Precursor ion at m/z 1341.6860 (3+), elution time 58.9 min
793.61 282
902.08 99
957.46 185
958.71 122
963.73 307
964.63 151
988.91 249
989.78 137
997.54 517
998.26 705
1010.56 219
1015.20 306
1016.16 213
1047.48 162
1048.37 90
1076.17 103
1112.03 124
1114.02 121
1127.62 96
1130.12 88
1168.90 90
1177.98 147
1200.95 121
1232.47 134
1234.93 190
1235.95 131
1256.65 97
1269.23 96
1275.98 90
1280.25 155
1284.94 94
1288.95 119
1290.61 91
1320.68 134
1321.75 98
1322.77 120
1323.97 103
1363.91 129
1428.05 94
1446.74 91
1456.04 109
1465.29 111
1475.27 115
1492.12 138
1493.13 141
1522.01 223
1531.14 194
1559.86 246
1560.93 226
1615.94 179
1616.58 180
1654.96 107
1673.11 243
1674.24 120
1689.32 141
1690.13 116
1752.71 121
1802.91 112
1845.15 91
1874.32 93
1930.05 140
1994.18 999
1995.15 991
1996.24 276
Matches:
1) GQIERPYIGVSMLDLEQVPQN[Deamidated]YQEGTLGLFGSQLNK [outside chance, 30%]
2) GQIERPYIGVSMLDLEQVPQNYQEGTLGLFGSQLNK as its M+1 isotope [outside chance, 25%]
3) GQIERPYIGVSMLDLEQVPQNYQ[Deamidated]EGTLGLFGSQLNK [outside chance, 10%]
4) GQIERPYIGVSMLDLEQVPQ[Deamidated]NYQEGTLGLFGSQLNK [outside chance, 10%]
5) anything else [outside chance, 25%]
Fragment matches for the leading candidate:
793.61 282 y7
902.08 99 ?
957.46 185 ?
958.71 122 ?
963.73 307 y9
964.63 151 y9 M+1
988.91 249 ?
989.78 137 ?
997.54 517 ?
998.26 705 y18(2+)
1010.56 219 ?
1015.20 306 b18(2+)
1016.16 213 ?
1047.48 162 ?
1048.37 90 ?
1076.17 103 ?
1112.03 124 y20(2+)
1114.02 121 ?
1127.62 96 b20(2+)
1130.12 88 ?
1168.90 90 ?
1177.98 147 y11
1200.95 121 b11
1232.47 134 ?
1234.93 190 y12
1235.95 131 y12 M+1
1256.65 97 ?
1269.23 96 ?
1275.98 90 ?
1280.25 155 ?
1284.94 94 ?
1288.95 119 ?
1290.61 91 y23(2+)
1320.68 134 ?
1321.75 98 ?
1322.77 120 ?
1323.97 103 ?
1363.91 129 y13
1428.05 94 ?
1446.74 91 ?
1456.04 109 y26(2+)
1465.29 111 ?
1475.27 115 ?
1492.12 138 y14
1493.13 141 y14 M+1
1522.01 223 b27-H2O(2+)
1531.14 194 b27(2+)
1559.86 246 b14
1560.93 226 b14 M+1
1615.94 179 b29(2+)
1616.58 180 ?
1654.96 107 y15
1673.11 243 b15
1674.24 120 b15 M+1
1689.32 141 ?
1690.13 116 ?
1752.71 121 b32-H2O(2+)
1802.91 112 ?
1845.15 91 ?
1874.32 93 ?
1930.05 140 b17
1994.18 999 ?
1995.15 991 ?
1996.24 276 ?

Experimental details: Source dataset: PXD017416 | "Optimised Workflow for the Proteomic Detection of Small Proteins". The sample was prepared from Bacillus subtilis subsp. subtilis str. 168. Recorded for this sample: strain: 168 trp+; material: cells (intracellular proteins); extract: Lys-C digest; method: LTQ Orbitrap Elite, CID. Fragmentation technique: CID. Fragments were measured at unit resolution, so match them within 0.5 m/z.